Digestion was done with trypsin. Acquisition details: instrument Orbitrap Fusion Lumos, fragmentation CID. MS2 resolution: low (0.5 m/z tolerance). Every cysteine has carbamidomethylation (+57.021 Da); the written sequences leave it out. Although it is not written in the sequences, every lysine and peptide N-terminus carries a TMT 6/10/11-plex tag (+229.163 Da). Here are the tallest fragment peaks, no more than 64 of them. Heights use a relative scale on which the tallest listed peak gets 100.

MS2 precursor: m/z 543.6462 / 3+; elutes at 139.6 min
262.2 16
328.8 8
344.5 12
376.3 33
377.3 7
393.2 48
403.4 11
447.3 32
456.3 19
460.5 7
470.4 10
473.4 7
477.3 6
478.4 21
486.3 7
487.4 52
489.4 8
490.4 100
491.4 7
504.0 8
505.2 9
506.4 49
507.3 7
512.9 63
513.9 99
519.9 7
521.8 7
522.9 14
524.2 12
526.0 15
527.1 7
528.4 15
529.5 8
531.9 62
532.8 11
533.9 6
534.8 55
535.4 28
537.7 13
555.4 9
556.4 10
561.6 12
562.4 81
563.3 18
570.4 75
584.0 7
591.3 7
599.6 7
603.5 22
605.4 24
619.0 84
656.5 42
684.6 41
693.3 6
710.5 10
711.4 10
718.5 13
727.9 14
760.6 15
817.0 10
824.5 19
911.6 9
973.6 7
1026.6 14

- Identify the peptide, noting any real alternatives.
  EPVTPSALVLMSR
Reliability: 99%

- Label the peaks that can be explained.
  262.2 y2
393.2 y3
506.4 y4
605.4 y5
718.5 y6
973.6 y9
487.4 y9(2+)
456.3 b2
555.4 b3
656.5 b4
911.6 b7
512.9 b8(2+)
562.4 b9(2+)
619.0 b10(2+)
684.6 b11(2+)
727.9 b12(2+)
478.4 y9-18(2+)
447.3 b7-18(2+)
504.0 b8-18(2+)
507.3 y4 isotope

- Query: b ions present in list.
  b2, b3, b4, b7, b8, b9, b10, b11 and b12.

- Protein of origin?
  Aurora kinase B (AURKB, Q96GD4), residues 32 to 44.

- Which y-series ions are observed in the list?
  y2, y3, y4, y5, y6 and y9.

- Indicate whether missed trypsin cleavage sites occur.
  No, none.